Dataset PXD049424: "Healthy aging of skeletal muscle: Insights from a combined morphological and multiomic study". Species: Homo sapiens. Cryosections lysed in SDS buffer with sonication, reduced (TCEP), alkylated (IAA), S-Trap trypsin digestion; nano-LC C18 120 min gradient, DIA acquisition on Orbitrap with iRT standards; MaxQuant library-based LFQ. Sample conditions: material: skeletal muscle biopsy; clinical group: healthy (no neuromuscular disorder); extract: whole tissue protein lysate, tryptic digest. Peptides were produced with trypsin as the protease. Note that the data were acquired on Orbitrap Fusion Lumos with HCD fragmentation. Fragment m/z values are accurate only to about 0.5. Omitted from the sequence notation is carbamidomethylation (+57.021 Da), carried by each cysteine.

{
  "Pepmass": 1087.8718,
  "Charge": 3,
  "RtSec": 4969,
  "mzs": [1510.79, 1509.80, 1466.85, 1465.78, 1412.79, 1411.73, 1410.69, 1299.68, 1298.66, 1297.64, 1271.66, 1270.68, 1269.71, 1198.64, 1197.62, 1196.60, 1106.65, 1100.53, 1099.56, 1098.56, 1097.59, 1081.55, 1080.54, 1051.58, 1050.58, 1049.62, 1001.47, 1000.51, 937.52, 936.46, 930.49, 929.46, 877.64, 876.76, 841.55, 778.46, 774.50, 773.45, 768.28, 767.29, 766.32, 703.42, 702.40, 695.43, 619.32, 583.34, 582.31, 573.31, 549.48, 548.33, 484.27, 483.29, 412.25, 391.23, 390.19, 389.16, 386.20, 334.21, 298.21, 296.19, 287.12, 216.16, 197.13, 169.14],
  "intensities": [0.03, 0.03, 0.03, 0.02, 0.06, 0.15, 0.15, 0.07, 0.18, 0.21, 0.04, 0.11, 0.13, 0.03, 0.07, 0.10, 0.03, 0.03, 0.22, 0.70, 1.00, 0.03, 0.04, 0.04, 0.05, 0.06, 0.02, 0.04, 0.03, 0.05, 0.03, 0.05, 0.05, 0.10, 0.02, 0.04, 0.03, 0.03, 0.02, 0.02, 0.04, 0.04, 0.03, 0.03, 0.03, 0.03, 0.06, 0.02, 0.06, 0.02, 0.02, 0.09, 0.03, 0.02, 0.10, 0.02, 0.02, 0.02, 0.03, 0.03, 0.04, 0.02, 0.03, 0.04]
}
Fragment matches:
* 390.19 = y3
* 619.32 = y5
* 766.32 = y6
* 929.46 = y7
* 1000.51 = y8
* 1097.59 = y9
* 549.48 = y9^2
* 1196.60 = y10
* 1297.64 = y11
* 1410.69 = y12
* 1509.80 = y13
* 389.16 = b3
* 573.31 = b5
* 702.40 = b6
* 773.45 = b7
* 936.46 = b8
* 1049.62 = b9
* 1106.65 = b10
* 1269.71 = b11
* 1465.78 = b13
* 841.55 = b15^2
* 876.76 = b16^2
* 1080.54 = y9-NH3
* 391.23 = y3 isotope
* 767.29 = y6 isotope
* 930.49 = y7 isotope
* 937.52 = b8 isotope
* 1001.47 = y8 isotope
* 1050.58 = b9 isotope
* 1081.55 = y9-NH3 isotope
* 1098.56 = y9 isotope
* 1197.62 = y10 isotope
* 1270.68 = b11 isotope
* 1298.66 = y11 isotope
* 1411.73 = y12 isotope
* 1466.85 = b13 isotope
Leading candidate: MKEIAEAYLGYPVTN[Deamidated]AVITVPAYFNDSQR [very likely, 85%]
Share of listed intensity explained: 76% | Source protein: Heat shock 70 kDa protein 1A (HSPA1A, P0DMV8) | Location: 127-155 | Taxon: Homo sapiens | Neutral mass: 3260.594 Da | Order not shown by the fragments: M1-E3, I4-A5, P12-V13, T14-N15, N25-D26, S27-R29